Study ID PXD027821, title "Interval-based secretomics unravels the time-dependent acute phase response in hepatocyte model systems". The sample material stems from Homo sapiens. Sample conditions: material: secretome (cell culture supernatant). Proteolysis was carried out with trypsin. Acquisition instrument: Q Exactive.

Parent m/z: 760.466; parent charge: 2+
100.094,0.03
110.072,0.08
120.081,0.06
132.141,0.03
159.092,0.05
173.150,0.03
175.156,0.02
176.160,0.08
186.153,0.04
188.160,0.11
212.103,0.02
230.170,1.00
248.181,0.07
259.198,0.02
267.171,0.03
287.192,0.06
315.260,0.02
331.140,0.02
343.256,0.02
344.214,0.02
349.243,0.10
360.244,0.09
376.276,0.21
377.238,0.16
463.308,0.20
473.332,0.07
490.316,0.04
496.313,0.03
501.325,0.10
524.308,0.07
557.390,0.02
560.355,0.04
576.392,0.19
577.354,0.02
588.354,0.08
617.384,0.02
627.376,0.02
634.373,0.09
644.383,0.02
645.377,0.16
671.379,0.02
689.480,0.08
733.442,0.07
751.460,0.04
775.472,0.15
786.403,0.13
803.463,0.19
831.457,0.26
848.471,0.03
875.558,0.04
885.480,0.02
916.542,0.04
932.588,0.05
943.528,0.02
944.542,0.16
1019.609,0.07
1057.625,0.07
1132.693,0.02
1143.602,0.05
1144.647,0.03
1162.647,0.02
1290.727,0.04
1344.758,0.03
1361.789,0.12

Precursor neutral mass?
Evaluating 2 × (m/z − 1.00728) gives 1518.917 Da.

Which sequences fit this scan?
1. (+229.16)-GTLSGWILSK(+229.16) | confident, 99%

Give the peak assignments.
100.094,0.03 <?>
110.072,0.08 <?>
120.081,0.06 <?>
132.141,0.03 <?>
159.092,0.05 <imm(W)>
173.150,0.03 <?>
175.156,0.02 <?>
176.160,0.08 <?>
186.153,0.04 <?>
188.160,0.11 <?>
212.103,0.02 <?>
230.170,1.00 <cleaved tag>
248.181,0.07 <?>
259.198,0.02 <a1>
267.171,0.03 <?>
287.192,0.06 <b1>
315.260,0.02 <?>
331.140,0.02 <SGW internal>
343.256,0.02 <?>
344.214,0.02 <?>
349.243,0.10 <?>
360.244,0.09 <a2>
376.276,0.21 <y1>
377.238,0.16 <?>
463.308,0.20 <y2>
473.332,0.07 <a3>
490.316,0.04 <?>
496.313,0.03 <?>
501.325,0.10 <b3>
524.308,0.07 <?>
557.390,0.02 <?>
560.355,0.04 <?>
576.392,0.19 <y3>
577.354,0.02 <?>
588.354,0.08 <b4>
617.384,0.02 <a5>
627.376,0.02 <?>
634.373,0.09 <?>
644.383,0.02 <?>
645.377,0.16 <b5>
671.379,0.02 <?>
689.480,0.08 <y4>
733.442,0.07 <?>
751.460,0.04 <p-H2O++>
775.472,0.15 <?>
786.403,0.13 <?>
803.463,0.19 <a6>
831.457,0.26 <b6>
848.471,0.03 <?>
875.558,0.04 <y5>
885.480,0.02 <?>
916.542,0.04 <a7>
932.588,0.05 <?>
943.528,0.02 <?>
944.542,0.16 <b7>
1019.609,0.07 <y7>
1057.625,0.07 <b8>
1132.693,0.02 <y8>
1143.602,0.05 <?>
1144.647,0.03 <b9>
1162.647,0.02 <?>
1290.727,0.04 <?>
1344.758,0.03 <?>
1361.789,0.12 <?>

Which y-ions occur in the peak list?
y1, y2, y3, y4, y5, y7 and y8.

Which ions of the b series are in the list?
b1, b3, b4, b5, b6, b7, b8 and b9.

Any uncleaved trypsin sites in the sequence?
No missed sites.